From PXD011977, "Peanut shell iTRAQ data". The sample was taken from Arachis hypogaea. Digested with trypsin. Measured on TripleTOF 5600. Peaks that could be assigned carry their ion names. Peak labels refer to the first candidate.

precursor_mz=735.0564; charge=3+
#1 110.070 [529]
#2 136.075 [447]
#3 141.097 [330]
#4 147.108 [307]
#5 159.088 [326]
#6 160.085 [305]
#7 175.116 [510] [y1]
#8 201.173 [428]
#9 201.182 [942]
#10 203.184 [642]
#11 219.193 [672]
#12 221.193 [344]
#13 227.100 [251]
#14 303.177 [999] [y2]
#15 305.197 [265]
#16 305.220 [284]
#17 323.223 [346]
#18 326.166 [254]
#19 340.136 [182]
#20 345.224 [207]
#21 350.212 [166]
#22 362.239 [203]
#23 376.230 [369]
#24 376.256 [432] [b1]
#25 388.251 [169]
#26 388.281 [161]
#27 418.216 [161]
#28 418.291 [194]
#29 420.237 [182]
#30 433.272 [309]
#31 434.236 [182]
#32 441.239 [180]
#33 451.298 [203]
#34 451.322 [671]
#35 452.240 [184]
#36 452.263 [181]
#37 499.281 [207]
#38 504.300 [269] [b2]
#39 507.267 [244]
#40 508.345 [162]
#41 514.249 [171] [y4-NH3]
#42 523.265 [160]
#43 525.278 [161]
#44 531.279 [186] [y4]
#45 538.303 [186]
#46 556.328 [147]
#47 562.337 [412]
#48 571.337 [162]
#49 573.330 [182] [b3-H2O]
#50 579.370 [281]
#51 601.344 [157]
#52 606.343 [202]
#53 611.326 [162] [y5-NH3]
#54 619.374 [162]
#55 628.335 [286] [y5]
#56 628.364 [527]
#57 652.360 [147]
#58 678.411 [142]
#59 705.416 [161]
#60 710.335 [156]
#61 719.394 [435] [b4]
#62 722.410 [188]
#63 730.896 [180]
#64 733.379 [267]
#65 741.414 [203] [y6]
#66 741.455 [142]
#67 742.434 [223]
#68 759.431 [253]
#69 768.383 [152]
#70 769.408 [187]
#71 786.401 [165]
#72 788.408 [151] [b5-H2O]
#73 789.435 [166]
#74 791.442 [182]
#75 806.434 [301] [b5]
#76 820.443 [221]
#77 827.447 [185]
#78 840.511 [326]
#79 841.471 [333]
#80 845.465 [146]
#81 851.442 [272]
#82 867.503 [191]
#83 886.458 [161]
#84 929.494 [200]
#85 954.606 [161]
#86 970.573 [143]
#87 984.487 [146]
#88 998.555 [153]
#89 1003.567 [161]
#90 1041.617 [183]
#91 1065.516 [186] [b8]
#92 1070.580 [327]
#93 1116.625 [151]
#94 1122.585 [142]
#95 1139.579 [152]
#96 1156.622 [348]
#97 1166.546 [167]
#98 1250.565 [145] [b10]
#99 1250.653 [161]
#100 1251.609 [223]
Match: [+304.2054]-AQSQSSGDGQIVLPLDQR
Confidence in the match: almost certain
Alternatives: none in contention
Chemical formula: C85[13C]7H155N28[15N]O33; Calculated monoisotopic mass: 2202.1547 Da; Bond coverage: 11 of 17; Residues the ladder does not order: S3-Q4, S6-D8, G9-Q10, I11-V12, L15-D16